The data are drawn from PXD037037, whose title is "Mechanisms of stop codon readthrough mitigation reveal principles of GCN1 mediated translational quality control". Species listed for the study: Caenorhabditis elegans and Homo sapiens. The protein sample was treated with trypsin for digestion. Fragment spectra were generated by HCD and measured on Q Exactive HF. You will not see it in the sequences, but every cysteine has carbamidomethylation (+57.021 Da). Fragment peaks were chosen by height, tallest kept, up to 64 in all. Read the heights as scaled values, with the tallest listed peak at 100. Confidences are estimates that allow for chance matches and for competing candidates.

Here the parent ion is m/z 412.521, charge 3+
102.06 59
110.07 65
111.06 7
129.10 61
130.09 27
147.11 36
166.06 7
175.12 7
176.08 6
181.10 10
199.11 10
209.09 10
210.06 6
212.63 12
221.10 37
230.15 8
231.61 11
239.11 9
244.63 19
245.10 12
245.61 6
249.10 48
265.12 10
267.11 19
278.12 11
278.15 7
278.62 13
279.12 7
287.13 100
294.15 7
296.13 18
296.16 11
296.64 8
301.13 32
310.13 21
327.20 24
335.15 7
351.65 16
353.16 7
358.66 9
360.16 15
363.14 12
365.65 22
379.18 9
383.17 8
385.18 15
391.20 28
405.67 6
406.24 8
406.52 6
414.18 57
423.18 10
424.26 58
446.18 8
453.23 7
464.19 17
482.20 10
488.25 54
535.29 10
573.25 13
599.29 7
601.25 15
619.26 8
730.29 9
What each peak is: y1+ (147.11) | y2+ (294.15) | y3+ (391.20) | y4+ (488.25) | y4++ (244.63) | b2+ (267.11) | b4+ (482.20) | b5+ (619.26) | b5++ (310.13) | b7++ (423.18) | y1-H2O+ (129.10) | y1-NH3+ (130.09) | y2-CH4SO+ (230.15) | y3-CH4SO+ (327.20) | y4-CH4SO+ (424.26) | y4-CH4SO++ (212.63) | y5-H2O+ (599.29) | b2-H2O+ (249.10) | b3-H2O+ (363.14) | b4-H2O+ (464.19) | b5-H2O+ (601.25) | b5-H2O++ (301.13) | b6-H2O+ (730.29) | b6-H2O++ (365.65) | b7-H2O++ (414.18) | a1+ (102.06) | a2+ (239.11) | a3+ (353.16) | parent-H2O+++ (406.52) | PM[Oxidation] internal (245.10) | imm. H (110.07)
Putative peptide: EHNTHEPPM[Oxidation]K
Certainty: very high, 99%
Next best: none
Elemental formula: C51H78N16O18S
Source protein: CCHC-type domain-containing protein (CELE_F15D4.5, Q93513)
Residues: 464-473
Taxon: Caenorhabditis elegans
Order not fixed by the main ion series: E1-H2, N3-T4